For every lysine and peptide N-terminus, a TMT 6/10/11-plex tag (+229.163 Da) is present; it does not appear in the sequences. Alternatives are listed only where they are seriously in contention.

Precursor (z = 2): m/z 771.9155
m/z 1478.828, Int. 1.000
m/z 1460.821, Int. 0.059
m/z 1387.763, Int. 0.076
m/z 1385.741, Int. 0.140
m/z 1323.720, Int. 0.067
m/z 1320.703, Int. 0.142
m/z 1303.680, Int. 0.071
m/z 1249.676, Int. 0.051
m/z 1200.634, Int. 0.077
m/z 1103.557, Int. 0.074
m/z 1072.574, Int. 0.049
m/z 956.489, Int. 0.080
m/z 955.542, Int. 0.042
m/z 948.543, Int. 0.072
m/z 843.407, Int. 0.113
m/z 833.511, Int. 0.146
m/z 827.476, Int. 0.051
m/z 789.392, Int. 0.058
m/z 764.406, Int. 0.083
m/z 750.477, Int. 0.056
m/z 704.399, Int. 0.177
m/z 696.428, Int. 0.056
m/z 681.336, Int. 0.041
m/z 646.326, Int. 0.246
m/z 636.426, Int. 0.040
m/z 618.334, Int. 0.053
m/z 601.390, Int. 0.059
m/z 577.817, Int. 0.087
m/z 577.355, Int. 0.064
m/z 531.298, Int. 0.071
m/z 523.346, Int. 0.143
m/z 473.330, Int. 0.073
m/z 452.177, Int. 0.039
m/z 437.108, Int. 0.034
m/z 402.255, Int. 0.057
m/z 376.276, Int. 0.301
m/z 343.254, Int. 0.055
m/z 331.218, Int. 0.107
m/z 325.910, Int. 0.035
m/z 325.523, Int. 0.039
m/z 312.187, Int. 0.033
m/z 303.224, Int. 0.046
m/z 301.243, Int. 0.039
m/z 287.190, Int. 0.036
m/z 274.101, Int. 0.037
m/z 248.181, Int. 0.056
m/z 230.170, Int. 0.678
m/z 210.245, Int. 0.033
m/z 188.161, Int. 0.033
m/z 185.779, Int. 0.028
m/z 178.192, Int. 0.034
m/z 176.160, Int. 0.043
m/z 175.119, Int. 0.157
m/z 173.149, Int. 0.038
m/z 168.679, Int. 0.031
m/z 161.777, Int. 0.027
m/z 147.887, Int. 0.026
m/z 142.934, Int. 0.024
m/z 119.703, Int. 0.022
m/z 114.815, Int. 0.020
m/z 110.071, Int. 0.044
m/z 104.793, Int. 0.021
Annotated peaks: 230.170: whole tag, 303.224: a1+, 331.218: b1+, 376.276: y1+, 402.255: b2+, 523.346: y2+, 531.298: b3+, 618.334: a4+, 636.426: y3+, 646.326: b4+, 750.477: y4+, 833.511: y5-CH4SO+, 843.407: b6-CH4SO+, 956.489: b7-CH4SO+, 1103.557: b8-CH4SO+
Candidate sequences: {"TAEDM[Oxidation]NLFK": "99%"}
Monoisotopic mass: 1541.8165 Da; Precursor error: -0.1 ppm; Neutral mass: 1541.816 Da

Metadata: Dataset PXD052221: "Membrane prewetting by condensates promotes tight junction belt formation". Source organism: Canis lupus familiaris. Conditions of this sample: strain: MDCK-II. Digested with trypsin. Instrument | Orbitrap Fusion Lumos.